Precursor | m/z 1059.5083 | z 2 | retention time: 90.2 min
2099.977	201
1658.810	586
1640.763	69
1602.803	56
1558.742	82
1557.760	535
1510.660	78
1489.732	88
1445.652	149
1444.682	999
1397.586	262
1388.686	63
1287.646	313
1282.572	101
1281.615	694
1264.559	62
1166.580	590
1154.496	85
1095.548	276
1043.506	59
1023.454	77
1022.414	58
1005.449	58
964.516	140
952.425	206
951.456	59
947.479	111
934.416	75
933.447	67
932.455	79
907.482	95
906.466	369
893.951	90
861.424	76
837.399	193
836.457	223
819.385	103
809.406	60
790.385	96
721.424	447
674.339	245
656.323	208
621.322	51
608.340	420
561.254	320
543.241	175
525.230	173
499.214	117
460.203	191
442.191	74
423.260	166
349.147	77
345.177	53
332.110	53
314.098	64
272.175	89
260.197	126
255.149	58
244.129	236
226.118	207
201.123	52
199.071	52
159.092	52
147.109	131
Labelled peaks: 260.197 y2, 423.260 y3, 608.340 y5, 721.424 y6, 836.457 y7, 964.516 y8, 1095.548 y9, 1166.580 y10, 1281.615 y11, 1444.682 y12, 1557.760 y13, 1658.810 y14, 893.951 y15^2, 951.456 y16^2, 332.110 b3, 460.203 b4, 561.254 b5, 674.339 b6, 837.399 b7, 952.425 b8, 1023.454 b9, 1154.496 b10, 1282.572 b11, 1397.586 b12, 1510.660 b13, 947.479 y8-NH3, 199.071 b2-H2O, 314.098 b3-H2O, 442.191 b4-H2O, 543.241 b5-H2O, 656.323 b6-H2O, 819.385 b7-H2O, 934.416 b8-H2O, 1005.449 b9-H2O, 1264.559 b11-H2O, 809.406 a7, 244.129 int(DK), 345.177 int(TDK)
ID: DTDKTLYDAMQDIGQYLK
Confidence: 99%
Elemental formula: C92H144N22O33S; Error: +1.6 ppm; Bonds covered: 14 of 17; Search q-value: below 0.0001; Neutral mass: 2117.002 Da; Stretches of unproven order: D1-T2, G14-Q15, L17-K18

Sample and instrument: The biological material was derived from Sordaria macrospora. Recorded for this sample: strain: R19027 (wild type); genotype: wild type; genome: PRJNA391581; material: mycelium; time: 7 days; medium: BMM liquid medium; method: trypsin digestion, pH 8. Proteins were proteolysed with trypsin.